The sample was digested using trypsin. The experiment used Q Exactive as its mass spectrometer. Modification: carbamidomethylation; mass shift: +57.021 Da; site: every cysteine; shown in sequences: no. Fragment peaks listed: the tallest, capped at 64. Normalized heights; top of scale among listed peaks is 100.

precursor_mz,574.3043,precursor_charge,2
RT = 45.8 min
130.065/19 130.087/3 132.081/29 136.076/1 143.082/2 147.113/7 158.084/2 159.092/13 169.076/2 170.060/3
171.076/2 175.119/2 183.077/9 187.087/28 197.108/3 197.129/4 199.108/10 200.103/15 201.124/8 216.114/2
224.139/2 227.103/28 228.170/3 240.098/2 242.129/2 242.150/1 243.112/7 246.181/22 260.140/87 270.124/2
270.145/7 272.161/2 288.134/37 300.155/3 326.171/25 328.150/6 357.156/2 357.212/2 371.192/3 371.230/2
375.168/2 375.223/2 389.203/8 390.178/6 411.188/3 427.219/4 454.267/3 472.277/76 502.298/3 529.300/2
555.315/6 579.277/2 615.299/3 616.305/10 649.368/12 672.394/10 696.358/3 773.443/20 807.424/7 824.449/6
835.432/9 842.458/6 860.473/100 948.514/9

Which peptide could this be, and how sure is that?
TWSTVTPEVK
Certainty: almost certain, 99%

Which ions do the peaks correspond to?
147.113 is y1, 246.181 is y2, 375.223 is y3, 472.277 is y4, 672.394 is y6, 773.443 is y7, 860.473 is y8, 288.134 is b2, 375.168 is b3, 130.087 is y1-NH3, 228.170 is y2-H2O, 357.212 is y3-H2O, 454.267 is y4-H2O, 555.315 is y5-H2O, 842.458 is y8-H2O, 270.124 is b2-H2O, 357.156 is b3-H2O, 260.140 is a2, 199.108 is TP internal, 201.124 is TV internal, 227.103 is PE internal, 326.171 is PEV internal, 328.150 is TPE internal, 389.203 is STVT internal, 427.219 is VTPE internal, 159.092 is Imm-W

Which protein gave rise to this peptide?
Titin (Ttn, A2ASS6), residues 20533 to 20542.